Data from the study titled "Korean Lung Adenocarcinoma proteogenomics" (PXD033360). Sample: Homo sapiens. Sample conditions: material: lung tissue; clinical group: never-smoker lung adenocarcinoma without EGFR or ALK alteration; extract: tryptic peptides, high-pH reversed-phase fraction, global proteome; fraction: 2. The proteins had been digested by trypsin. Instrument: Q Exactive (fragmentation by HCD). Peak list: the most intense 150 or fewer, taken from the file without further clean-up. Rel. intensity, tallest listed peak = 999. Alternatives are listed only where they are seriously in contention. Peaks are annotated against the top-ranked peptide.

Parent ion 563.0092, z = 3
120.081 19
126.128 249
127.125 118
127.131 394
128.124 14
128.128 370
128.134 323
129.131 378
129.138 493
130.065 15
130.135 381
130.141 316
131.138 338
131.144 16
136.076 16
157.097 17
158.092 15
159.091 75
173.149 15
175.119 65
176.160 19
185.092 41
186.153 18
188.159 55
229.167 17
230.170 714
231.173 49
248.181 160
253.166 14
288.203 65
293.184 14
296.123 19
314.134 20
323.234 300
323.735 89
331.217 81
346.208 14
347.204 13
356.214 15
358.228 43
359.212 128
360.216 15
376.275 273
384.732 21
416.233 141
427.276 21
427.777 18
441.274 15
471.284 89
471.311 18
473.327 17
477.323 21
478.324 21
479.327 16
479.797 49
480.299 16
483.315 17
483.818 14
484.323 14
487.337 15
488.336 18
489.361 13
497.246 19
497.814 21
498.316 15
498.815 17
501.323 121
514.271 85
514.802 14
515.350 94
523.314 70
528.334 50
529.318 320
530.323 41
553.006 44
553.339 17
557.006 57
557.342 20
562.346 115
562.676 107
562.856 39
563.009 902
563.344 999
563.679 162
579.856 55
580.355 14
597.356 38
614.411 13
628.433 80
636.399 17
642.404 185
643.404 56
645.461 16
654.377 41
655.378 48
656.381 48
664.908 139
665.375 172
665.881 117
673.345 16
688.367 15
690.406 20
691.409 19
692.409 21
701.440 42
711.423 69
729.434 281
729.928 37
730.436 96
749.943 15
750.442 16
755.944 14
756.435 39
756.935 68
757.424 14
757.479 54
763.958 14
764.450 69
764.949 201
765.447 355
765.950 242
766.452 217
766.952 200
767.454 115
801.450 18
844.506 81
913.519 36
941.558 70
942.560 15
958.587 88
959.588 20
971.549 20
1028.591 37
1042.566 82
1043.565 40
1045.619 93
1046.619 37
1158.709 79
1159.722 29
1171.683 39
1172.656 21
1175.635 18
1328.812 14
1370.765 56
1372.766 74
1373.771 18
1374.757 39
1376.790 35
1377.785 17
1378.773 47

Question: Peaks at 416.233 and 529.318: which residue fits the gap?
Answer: The separation is 113.085, consistent with leucine or isoleucine (L/I) at residue mass 113.084.

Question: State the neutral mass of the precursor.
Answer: In daltons, 1686.006, from (m/z − 1.00728) × 3.

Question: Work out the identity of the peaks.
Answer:
376.275 → y1 +K(tmt)
645.461 → y3 +LR
323.234 → y3++
958.587 → y6 +PSE
479.797 → y6++
1045.619 → y7 +S
523.314 → y7++
1158.709 → y8 +L
579.856 → y8++
636.399 → y9++ +I
1328.812 → y10 +G
664.908 → y10++
359.212 → b1 +(tmt)-E
416.233 → b2 +G
529.318 → b3 +I
642.404 → b4 +L
729.434 → b5 +S
913.519 → b7 +PS
1042.566 → b8 +E
515.350 → y2-NH3
628.433 → y3-NH3
757.479 → y4-NH3
844.506 → y5-NH3
941.558 → y6-NH3
471.284 → y6-NH3++
1028.591 → y7-NH3
514.802 → y7-NH3++
711.423 → b5-H2O
331.217 → a1
501.323 → a3
614.411 → a4
701.440 → a5
557.006 → precursor-H2O+++
563.009 → precursor+++
157.097 → int. SP-CO
185.092 → int. SP
296.123 → int. PSE-H2O
314.134 → int. PSE
230.170 → whole tag
126.128 → reporter
127.125 → reporter
127.131 → reporter
128.124 → reporter
128.128 → reporter
128.134 → reporter
129.131 → reporter
129.138 → reporter
130.135 → reporter
130.141 → reporter
131.138 → reporter
131.144 → reporter
231.173 → whole tag isotope
323.735 → y3++ isotope
360.216 → b1 isotope
480.299 → y6++ isotope
530.323 → b3 isotope
557.342 → precursor-H2O+++ isotope
563.344 → precursor+++ isotope
563.679 → precursor+++ 2nd isotope
580.355 → y8++ isotope
643.404 → b4 isotope
730.436 → b5 isotope
942.560 → y6-NH3 isotope
959.588 → y6 isotope
1043.565 → b8 isotope
1046.619 → y7 isotope
1159.722 → y8 isotope

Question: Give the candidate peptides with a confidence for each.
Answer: (tmt)-EGILSPSELRK(tmt) [99%]

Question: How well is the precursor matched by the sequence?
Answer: Theoretical m/z = 563.0100, thus error = -1.4 ppm.